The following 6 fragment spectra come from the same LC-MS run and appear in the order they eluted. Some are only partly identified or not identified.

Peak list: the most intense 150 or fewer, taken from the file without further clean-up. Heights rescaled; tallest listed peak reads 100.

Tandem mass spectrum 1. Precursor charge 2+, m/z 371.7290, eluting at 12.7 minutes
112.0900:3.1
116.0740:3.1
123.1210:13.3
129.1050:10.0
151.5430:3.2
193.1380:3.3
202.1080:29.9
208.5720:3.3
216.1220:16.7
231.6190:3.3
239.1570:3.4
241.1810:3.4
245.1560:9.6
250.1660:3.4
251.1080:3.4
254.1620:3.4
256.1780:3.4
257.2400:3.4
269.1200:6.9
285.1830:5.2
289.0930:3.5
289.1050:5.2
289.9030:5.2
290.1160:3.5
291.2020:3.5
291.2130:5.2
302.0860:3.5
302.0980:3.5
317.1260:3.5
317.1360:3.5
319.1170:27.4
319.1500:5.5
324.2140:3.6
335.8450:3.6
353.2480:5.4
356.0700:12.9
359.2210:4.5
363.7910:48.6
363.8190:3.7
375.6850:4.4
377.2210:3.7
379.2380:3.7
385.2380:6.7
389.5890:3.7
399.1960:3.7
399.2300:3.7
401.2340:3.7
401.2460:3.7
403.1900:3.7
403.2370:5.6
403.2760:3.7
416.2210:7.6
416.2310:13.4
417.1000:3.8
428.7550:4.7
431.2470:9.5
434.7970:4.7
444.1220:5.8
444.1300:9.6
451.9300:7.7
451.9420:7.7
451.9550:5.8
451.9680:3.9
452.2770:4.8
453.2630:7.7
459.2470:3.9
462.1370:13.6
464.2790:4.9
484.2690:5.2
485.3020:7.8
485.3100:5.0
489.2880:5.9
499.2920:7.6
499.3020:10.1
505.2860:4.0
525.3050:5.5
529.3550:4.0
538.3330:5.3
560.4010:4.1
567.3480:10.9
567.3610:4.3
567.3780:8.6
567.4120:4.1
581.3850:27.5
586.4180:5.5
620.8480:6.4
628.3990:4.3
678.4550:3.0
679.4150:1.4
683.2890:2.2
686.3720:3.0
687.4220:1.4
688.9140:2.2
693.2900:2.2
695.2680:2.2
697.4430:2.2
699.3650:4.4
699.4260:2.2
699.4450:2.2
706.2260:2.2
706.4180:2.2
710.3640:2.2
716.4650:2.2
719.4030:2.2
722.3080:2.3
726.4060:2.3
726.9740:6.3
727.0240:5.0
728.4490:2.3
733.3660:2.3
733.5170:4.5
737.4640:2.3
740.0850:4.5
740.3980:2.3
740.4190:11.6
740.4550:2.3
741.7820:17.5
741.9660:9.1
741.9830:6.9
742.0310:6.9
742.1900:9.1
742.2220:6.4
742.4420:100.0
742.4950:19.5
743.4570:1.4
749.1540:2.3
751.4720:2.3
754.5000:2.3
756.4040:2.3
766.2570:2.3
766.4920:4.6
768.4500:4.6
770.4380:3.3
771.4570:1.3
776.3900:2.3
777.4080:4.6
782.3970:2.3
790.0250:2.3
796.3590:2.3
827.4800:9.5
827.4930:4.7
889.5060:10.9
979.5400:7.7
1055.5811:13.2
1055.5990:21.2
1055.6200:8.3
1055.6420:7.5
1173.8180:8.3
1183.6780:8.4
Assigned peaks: none
Rank 1: no reliable match
Measured neutral mass: 741.443 Da

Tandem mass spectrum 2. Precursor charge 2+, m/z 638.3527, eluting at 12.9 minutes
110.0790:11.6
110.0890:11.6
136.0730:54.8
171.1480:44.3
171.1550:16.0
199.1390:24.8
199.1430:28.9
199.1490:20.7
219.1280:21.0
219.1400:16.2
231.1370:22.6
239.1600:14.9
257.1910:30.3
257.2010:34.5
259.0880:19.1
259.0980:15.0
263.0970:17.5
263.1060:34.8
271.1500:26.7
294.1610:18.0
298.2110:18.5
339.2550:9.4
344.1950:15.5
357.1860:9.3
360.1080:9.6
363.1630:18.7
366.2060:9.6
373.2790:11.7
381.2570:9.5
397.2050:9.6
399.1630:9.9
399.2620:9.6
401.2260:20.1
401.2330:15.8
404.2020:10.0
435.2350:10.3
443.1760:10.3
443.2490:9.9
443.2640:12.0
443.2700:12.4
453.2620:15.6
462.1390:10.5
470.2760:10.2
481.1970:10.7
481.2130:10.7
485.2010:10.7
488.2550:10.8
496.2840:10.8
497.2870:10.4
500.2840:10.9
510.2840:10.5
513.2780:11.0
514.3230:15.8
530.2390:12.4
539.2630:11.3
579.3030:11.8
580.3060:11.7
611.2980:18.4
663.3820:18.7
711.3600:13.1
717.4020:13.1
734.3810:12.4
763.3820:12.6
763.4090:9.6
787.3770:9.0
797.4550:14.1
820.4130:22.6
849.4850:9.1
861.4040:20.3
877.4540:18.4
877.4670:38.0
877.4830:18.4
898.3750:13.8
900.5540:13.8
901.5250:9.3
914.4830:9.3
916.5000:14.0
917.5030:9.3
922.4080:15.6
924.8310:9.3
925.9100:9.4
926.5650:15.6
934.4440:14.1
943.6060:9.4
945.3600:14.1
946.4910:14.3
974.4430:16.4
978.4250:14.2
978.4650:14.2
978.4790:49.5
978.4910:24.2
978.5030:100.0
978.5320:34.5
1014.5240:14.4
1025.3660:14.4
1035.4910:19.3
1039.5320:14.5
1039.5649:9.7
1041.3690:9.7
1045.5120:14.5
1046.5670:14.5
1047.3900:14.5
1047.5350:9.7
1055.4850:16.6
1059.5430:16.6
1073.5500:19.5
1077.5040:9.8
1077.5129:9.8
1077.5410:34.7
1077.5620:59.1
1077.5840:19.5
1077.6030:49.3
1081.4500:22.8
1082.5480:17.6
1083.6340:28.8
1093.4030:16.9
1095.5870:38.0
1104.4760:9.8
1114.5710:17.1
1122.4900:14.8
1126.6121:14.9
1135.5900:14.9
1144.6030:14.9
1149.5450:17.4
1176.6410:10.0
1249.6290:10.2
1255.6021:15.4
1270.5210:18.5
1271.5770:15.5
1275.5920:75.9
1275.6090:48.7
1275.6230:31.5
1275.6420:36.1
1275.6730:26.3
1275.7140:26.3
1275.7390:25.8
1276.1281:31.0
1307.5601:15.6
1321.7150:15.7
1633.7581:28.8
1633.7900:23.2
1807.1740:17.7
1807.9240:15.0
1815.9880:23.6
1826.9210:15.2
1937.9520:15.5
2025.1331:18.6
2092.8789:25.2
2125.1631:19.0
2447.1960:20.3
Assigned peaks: 1077.5620: y11, 171.1480: a2, 199.1430: b2, 978.4910: y10, 820.4130: y8, 1073.5500: b11, 298.2110: b3, 877.4540: y9, 1059.5430: y11-H2O, 1144.6030: b12, 1126.6121: b12-H2O, 1176.6410: y12, 763.4090: y7, 399.2620: b4
Rank 1: VVVTGGKVADM(ox)AL - favoured, 80%; or another sequence or form - outside chance, 20%
Measured neutral mass: 1274.691 Da

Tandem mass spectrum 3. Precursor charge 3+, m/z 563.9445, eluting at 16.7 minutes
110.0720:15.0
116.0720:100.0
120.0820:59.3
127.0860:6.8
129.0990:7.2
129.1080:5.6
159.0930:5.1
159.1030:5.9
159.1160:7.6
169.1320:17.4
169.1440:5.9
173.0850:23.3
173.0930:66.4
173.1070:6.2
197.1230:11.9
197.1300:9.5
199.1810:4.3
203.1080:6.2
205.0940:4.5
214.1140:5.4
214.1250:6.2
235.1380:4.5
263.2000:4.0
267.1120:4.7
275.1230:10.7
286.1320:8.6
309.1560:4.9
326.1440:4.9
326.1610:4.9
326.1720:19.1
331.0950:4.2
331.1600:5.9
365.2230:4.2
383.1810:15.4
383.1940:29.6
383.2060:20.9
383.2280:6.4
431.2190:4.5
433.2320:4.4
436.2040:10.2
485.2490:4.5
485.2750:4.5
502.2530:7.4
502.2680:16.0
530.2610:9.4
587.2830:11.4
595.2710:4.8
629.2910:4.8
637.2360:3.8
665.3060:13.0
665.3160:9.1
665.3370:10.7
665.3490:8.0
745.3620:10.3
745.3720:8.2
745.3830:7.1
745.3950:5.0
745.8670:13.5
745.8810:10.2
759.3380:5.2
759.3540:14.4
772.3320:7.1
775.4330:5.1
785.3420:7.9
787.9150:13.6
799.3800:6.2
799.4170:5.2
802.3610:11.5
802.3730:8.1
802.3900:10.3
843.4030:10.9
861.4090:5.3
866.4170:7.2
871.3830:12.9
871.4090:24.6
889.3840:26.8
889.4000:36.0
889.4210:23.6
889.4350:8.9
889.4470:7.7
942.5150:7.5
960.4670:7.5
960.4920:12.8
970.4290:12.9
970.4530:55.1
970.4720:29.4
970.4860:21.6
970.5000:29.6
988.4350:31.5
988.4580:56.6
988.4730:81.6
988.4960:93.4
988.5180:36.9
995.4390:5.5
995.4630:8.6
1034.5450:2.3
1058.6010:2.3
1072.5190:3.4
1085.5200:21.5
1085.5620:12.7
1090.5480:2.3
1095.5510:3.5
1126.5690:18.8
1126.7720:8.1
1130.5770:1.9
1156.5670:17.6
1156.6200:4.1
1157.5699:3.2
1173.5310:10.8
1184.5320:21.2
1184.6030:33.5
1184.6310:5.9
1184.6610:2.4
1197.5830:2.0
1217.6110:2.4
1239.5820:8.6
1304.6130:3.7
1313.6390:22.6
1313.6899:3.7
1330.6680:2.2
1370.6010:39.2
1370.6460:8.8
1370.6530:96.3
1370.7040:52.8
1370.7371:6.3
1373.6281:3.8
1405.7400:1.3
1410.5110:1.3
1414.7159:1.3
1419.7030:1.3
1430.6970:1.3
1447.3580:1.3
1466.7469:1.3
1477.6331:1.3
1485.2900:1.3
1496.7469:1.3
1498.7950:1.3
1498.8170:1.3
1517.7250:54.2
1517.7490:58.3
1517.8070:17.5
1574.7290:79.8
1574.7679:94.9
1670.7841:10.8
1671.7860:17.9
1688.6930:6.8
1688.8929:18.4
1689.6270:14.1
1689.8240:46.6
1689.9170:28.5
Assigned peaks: 116.0720: y1, 1370.6530: b12, 1574.7679: b14, 988.4730: b8, 173.0930: y2, 120.0820: Imm-F, 1517.7250: b13, 889.4000: b7, 1184.6030: b10, 383.1940: int(PVEG), 970.4720: b8-H2O, 1313.6390: b11, 1085.5200: b9, 326.1720: int(PVE), 110.0720: Imm-H, 759.3540: b13²⁺, 871.3830: b7-H2O, 587.2830: y6-H2O, 436.2040: b7-H2O²⁺, 530.2610: int(PVEGF), 665.3160: b5, 802.3730: b6, 785.3420: b6-NH3, 383.2280: int(SVPV), 214.1140: b2, 861.4090: a7, 159.0930: Imm-W
Rank 1: VNWQHHSVPVEGFGP - secure, 98%
Modified residues: none | Measured neutral mass: 1688.812 Da

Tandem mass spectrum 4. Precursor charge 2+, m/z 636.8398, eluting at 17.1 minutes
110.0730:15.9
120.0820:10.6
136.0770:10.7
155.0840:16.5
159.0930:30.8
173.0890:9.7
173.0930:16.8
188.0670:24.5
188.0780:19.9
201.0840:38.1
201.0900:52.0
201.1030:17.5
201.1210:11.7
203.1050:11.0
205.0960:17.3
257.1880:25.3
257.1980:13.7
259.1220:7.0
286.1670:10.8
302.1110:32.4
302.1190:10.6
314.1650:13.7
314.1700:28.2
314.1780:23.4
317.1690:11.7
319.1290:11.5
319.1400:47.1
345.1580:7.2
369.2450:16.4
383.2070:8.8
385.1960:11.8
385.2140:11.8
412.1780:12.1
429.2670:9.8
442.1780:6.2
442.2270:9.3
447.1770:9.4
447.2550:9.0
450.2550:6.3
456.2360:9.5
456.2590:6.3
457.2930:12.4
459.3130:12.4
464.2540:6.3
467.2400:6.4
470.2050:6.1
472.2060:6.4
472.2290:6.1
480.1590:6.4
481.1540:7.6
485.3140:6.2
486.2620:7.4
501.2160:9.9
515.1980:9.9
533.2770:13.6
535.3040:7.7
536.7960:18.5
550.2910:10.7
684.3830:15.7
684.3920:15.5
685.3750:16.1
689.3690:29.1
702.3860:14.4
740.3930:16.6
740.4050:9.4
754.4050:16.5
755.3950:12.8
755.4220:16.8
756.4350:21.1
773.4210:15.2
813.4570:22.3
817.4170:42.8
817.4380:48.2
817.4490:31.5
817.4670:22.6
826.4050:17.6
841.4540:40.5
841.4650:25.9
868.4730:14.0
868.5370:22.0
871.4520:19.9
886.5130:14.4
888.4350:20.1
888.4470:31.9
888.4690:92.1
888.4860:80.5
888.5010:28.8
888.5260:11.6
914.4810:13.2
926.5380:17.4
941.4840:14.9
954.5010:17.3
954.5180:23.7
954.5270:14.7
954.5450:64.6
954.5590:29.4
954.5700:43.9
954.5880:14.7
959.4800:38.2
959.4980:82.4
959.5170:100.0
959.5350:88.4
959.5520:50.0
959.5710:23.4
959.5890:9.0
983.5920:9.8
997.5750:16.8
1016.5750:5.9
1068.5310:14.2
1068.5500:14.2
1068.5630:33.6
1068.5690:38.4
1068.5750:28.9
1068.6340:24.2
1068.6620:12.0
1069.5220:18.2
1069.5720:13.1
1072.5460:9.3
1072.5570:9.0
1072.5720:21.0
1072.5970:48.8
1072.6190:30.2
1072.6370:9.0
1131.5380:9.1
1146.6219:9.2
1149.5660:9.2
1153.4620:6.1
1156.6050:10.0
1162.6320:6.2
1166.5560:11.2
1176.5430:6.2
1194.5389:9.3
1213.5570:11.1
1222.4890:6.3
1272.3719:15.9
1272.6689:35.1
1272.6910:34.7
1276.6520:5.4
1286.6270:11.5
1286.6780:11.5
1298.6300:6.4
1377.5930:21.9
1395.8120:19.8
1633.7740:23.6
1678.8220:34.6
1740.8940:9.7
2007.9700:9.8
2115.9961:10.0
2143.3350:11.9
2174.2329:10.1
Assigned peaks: 888.4690: y7, 959.4980: y8, 954.5450: b9, 1072.5970: y9, 817.4380: y6, 319.1400: y2, 841.4540: b8, 201.0840: b2, 1272.6689: precursor, 302.1110: y2-NH3, 159.0930: Imm-W, 689.3690: y5, 1068.5750: b10, 314.1700: b3, 813.4570: a8, 871.4520: y7-NH3, 536.7960: y9²⁺, 926.5380: a9, 205.0960: y1, 173.0930: a2, 740.3930: b7, 941.4840: y8-H2O, 533.2770: y4, 385.2140: b4, 456.2360: b5
Rank 1: AEIAAQRTINW - secure, 99%
Modified residues: none | Measured neutral mass: 1271.665 Da

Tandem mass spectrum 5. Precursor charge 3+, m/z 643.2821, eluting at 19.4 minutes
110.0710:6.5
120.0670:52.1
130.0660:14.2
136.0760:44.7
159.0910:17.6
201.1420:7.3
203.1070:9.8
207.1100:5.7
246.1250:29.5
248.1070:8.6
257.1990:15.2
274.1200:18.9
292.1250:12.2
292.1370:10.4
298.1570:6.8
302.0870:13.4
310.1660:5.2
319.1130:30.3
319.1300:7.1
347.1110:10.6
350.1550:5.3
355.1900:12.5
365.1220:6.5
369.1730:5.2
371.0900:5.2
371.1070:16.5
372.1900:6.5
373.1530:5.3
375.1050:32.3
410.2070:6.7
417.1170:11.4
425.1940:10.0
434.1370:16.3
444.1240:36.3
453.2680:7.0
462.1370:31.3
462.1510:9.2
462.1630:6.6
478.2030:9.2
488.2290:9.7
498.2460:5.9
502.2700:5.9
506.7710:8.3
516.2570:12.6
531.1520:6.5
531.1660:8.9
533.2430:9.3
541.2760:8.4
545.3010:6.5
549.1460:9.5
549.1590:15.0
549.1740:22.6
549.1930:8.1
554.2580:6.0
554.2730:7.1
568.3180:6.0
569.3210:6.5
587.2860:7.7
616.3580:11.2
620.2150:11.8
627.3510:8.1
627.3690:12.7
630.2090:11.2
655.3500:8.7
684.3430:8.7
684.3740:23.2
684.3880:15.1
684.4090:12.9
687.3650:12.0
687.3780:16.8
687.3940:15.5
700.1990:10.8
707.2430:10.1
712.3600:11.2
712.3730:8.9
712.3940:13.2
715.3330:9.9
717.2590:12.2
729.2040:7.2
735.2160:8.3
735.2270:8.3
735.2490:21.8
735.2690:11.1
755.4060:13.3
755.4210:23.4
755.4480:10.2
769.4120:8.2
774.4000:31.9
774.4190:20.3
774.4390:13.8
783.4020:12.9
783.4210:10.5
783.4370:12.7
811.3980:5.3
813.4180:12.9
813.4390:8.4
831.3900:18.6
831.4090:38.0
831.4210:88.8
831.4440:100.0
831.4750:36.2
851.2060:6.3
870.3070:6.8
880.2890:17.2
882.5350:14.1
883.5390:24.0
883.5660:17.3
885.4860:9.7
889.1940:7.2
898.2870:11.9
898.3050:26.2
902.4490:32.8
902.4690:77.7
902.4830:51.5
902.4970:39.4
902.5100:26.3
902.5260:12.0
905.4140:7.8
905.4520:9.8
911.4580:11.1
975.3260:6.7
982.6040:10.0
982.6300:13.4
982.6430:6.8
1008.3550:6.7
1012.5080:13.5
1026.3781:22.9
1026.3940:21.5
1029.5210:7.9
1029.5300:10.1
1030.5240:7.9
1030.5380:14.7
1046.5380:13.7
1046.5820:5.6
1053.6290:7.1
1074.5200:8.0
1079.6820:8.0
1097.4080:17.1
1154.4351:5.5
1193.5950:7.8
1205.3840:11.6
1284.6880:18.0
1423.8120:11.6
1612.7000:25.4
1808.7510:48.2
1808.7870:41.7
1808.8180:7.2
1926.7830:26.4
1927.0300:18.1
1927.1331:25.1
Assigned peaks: none
Rank 1: no peptide assigned
Measured neutral mass: 1926.824 Da

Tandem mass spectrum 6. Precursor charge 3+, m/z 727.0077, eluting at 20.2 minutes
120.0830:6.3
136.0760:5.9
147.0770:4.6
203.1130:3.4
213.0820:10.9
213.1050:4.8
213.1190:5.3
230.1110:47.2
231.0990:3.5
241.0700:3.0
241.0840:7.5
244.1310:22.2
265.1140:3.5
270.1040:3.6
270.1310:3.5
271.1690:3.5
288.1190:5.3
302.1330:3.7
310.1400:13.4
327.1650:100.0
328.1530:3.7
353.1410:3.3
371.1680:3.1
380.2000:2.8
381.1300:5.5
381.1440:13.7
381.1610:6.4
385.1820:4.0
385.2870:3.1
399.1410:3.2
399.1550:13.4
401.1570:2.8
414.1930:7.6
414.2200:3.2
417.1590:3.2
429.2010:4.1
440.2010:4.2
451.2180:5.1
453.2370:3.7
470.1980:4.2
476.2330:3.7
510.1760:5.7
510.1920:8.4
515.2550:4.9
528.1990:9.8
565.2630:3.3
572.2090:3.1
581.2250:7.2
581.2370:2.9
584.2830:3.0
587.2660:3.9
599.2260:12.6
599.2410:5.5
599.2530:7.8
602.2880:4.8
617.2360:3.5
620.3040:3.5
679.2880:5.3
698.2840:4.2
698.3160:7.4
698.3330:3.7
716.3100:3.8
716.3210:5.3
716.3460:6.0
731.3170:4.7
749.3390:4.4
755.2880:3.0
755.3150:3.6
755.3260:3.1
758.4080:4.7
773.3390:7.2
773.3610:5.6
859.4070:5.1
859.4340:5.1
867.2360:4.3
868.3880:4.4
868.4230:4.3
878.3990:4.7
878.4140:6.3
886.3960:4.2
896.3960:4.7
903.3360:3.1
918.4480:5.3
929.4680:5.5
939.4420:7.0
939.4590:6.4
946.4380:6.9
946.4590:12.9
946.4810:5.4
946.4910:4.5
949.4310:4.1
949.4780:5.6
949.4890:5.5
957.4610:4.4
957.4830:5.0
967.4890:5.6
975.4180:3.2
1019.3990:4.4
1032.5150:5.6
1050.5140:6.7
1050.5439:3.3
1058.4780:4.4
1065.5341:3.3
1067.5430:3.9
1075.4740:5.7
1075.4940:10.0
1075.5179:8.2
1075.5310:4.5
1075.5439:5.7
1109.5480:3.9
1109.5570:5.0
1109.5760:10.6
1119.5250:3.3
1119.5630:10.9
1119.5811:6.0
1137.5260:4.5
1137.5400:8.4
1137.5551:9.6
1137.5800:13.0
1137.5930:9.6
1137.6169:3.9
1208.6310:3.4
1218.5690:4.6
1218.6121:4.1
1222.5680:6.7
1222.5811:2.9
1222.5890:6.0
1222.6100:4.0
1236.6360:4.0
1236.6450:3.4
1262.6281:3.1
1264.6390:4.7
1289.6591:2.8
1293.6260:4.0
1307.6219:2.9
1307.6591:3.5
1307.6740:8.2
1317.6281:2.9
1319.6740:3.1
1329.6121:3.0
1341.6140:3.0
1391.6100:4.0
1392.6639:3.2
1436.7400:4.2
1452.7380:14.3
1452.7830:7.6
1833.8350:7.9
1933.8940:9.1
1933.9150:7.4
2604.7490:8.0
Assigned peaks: none
Rank 1: no confident match
Measured neutral mass: 2178.001 Da

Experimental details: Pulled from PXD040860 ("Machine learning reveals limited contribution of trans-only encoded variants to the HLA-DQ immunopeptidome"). Derived from Homo sapiens. Conditions of this sample: run type: fraction series; strain: IHW09090; material: HLA-homozygous B lymphoblastoid cells; medium: RPMI with 15% fetal bovine serum and sodium pyruvate; extract: HLA-DQ-bound peptides (SPVL3 antibody affinity eluate); fraction: RP-HPLC fraction 21. Was there a digestion step? No, the peptides were measured without protease treatment. What were the spectra measured on? TripleTOF 5600.